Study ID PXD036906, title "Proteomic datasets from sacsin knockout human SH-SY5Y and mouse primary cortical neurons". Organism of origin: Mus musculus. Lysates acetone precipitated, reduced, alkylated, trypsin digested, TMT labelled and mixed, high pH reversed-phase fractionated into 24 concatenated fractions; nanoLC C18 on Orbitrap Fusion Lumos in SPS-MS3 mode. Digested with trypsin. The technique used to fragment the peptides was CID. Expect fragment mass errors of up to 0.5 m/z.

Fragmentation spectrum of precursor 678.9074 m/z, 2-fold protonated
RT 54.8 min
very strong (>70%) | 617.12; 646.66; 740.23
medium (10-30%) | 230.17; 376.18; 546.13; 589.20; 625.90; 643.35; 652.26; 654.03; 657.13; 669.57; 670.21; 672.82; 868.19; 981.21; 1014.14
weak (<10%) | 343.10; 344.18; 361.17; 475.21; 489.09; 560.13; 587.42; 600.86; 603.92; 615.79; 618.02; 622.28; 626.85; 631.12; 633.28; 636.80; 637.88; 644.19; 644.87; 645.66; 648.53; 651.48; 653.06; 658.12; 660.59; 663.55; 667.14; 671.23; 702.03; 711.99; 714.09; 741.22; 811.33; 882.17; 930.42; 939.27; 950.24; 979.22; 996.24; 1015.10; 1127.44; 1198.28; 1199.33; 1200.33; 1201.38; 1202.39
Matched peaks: 376.18 (y1), 475.21 (y2), 643.35 (y4), 740.23 (y5), 868.19 (y7), 361.17 (b1), 489.09 (b2), 617.12 (b4), 714.09 (b5), 882.17 (b7), 981.21 (b8), 589.20 (a4), 546.13 (b3 or y3), 669.57 (parent-H2O++), 618.02 (b4 isotope), 644.19 (y4 isotope), 741.22 (y5 isotope)
Match: (tmt)-MQGAPPAVK(tmt) [confident, 99%]
PTMs: a TMT 6/10/11-plex tag on the N-terminus and a TMT 6/10/11-plex tag on K9; Monoisotopic mass: 1355.8001 Da; Backbone bonds with an ion: 6 of 8; Protein's organism: Mus musculus; Precursor neutral mass: 1355.800 Da; Order not shown by the fragments: G3-A4, P6-A7